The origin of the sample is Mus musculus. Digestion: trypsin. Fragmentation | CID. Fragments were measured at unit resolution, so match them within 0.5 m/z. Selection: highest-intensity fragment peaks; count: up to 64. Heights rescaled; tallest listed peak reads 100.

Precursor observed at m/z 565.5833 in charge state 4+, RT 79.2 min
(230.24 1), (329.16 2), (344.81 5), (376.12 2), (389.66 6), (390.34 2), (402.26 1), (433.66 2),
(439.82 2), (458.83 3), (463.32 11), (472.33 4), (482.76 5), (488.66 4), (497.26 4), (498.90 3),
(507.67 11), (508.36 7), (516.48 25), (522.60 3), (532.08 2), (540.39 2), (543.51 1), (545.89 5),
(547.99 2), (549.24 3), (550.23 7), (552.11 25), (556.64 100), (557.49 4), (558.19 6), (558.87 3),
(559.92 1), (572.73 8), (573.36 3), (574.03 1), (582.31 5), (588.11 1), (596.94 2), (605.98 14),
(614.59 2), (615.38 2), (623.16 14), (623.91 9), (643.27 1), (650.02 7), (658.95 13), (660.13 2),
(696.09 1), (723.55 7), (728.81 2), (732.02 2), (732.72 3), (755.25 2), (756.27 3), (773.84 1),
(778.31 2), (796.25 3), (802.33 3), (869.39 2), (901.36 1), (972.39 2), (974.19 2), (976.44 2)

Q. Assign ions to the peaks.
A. 516.48 -> y7^2+ or y12-18^3+; 623.16 -> y9^2+; 605.98 -> b10-18^2+; 658.95 -> y10^2+; 507.67 -> b8^2+; 572.73 -> y8^2+; 344.81 -> y4^2+; 497.26 -> b3; 732.72 -> y11^2+; 458.83 -> y6^2+

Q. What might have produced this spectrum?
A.
1. [+229.1629]-PGLPTTFATLDIDGVRK[+229.1629]: very high, 99%

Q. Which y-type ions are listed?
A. y4, y6, y8, y9, y10 and y11.

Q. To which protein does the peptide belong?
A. Gephyrin (Gphn, Q8BUV3), residues 636 to 652.

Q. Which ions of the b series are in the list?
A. b3 and b8.